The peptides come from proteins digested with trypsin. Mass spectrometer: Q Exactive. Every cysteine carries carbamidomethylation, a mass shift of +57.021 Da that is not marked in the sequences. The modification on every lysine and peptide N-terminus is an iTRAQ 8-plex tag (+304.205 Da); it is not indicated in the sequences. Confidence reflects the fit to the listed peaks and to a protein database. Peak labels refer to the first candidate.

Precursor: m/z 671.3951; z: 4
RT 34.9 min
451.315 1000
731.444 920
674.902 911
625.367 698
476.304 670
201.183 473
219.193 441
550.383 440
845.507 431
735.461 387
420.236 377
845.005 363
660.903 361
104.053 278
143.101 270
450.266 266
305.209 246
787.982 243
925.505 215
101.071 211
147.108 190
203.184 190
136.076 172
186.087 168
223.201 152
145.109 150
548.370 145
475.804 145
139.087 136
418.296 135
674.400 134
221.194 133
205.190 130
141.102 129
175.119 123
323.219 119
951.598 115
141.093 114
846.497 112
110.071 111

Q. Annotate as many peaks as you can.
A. immonium Q (101.07) | immonium M (104.05) | QG internal (186.09) | whole tag (305.21) | b1 (420.24) | y1 (451.32) | b3^2 (476.30) | y2 (550.38) | b6^2 (625.37) | b7^2 (674.90) | b8^2 (731.44) | y4 (735.46) | b9^2 (787.98) | b10^2 (845.01) | b10^2 iso1 (845.51) | y5-NH3 (846.50) | b3 (951.60)

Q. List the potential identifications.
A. DVKPSNVLINMQGQVK [99%]

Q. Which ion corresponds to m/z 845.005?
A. The peak at m/z 845.005 belongs to b10^2, i.e. the first 10 residues (DVKPSNVLIN), charge 2+.

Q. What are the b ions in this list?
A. b1, b3, b6, b7, b8, b9 and b10.

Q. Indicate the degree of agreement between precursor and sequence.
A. The deviation from the calculated m/z of 671.3989 is -5.7 ppm.

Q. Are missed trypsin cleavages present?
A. There are none.